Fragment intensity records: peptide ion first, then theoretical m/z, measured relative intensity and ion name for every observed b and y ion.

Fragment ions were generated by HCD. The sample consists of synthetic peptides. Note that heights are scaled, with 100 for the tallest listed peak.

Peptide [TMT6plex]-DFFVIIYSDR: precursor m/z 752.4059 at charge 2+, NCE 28
(175.119,100) [y1]
(290.146,5) [y2]
(345.197,49) [b1]
(377.178,6) [y3]
(492.266,22) [b2]
(540.241,10) [y4]
(639.334,33) [b3]
(653.325,13) [y5]
(738.402,63) [b4]
(766.409,20) [y6]
(851.486,63) [b5]
(865.478,20) [y7]
(964.570,44) [b6]
(1012.546,23) [y8]
(1127.634,11) [b7]
(1159.615,33) [y9]
(1214.666,3) [b8]
(1329.693,35) [b9]

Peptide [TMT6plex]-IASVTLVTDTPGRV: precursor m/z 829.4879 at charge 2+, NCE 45
(274.187,4) [y2]
(343.254,100) [b1]
(414.291,68) [b2]
(428.262,39) [y4]
(501.323,85) [b3]
(529.309,90) [y5]
(600.392,37) [b4]
(644.336,8) [y6]
(701.440,64) [b5]
(745.384,9) [y7]
(814.524,24) [b6]
(913.592,11) [b7]
(1058.584,5) [y10]
(1244.684,5) [y12]
(1315.722,6) [y13]

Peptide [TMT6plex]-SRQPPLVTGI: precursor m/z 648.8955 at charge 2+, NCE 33
(132.102,11) [y1]
(189.123,22) [y2]
(290.171,35) [y3]
(317.202,3) [b1]
(389.239,5) [y4]
(398.237,10) [b5^2]
(454.779,56) [b6^2]
(473.303,13) [b2]
(504.314,100) [b7^2]
(554.837,95) [b8^2]
(583.348,56) [b9^2]
(599.376,4) [y6]
(601.362,20) [b3]
(696.429,27) [y7]
(698.415,2) [b4]
(908.552,14) [b6]
(1007.620,23) [b7]
(1108.668,4) [b8]
(1165.689,2) [b9]

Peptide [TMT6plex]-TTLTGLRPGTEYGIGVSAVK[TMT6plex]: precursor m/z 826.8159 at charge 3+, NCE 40
(317.210,5) [y4^2]
(331.218,28) [b1]
(376.276,100) [y1]
(432.266,20) [b2]
(475.344,25) [y2]
(486.806,9) [b7^2]
(545.350,17) [b3]
(546.381,17) [y3]
(633.413,40) [y4]
(646.397,21) [b4]
(678.888,8) [b11^2]
(703.419,24) [b5]
(732.482,7) [y5]
(760.420,5) [b12^2]
(788.930,15) [b13^2]
(789.503,26) [y6]
(816.503,19) [b6]
(831.972,5) [y14^2]
(845.472,9) [b14^2]
(873.983,23) [b15^2]
(902.587,4) [y7]
(923.517,11) [b16^2]
(959.609,10) [y8]
(967.033,16) [b17^2]
(967.549,21) [y17^2]
(972.604,5) [b7]
(1002.552,9) [b18^2]
(1122.672,9) [y9]
(1506.837,7) [y13]
(1933.059,4) [b17]

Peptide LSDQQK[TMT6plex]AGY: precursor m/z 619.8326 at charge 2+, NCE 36
(182.081,16) [y1]
(201.123,27) [b2]
(239.103,19) [y2]
(310.140,8) [y3]
(316.150,11) [b3]
(667.398,100) [y4]
(795.456,61) [y5]
(923.515,24) [y6]
(929.525,9) [b6]
(1038.542,37) [y7]
(1125.574,24) [y8]

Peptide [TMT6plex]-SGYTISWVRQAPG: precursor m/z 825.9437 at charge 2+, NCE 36
(173.092,100) [y2]
(244.129,15) [y3]
(317.202,47) [b1]
(374.224,36) [b2]
(528.289,21) [y5]
(537.287,47) [b3]
(627.357,16) [y6]
(638.335,66) [b4]
(639.336,20) [y11^2]
(640.353,68) [b9^2]
(704.383,29) [b10^2]
(739.901,26) [b11^2]
(751.419,51) [b5]
(813.437,18) [y7]
(838.451,82) [b6]
(900.469,33) [y8]
(1013.553,21) [y9]
(1024.530,24) [b7]
(1114.600,22) [y10]
(1123.599,21) [b8]
(1277.664,9) [y11]
(1279.700,7) [b9]
(1334.685,22) [y12]